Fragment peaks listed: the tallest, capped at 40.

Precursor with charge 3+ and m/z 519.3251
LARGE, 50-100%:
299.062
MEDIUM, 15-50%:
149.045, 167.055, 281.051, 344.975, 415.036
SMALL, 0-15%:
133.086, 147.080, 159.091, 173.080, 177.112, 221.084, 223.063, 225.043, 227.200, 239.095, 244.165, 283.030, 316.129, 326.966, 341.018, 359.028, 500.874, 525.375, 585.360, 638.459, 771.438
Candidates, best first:
1) [+57.0215]-KLLLIFWEIVPK (confidence 25%)
2) K[+57.0215]LLLIFWEIVPK (confidence 10%)
Observed mass: 1554.953 Da
Annotation for the leading candidate: 244.17 y(2), 585.36 y(5), 771.44 y(6), 525.38 b(4), 638.46 b(5), 159.09 imm W

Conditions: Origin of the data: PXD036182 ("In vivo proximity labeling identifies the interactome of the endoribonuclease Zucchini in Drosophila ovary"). This sample is of Drosophila melanogaster origin. Cleavage enzyme: trypsin. Spectra from Orbitrap Eclipse, fragmentation method HCD.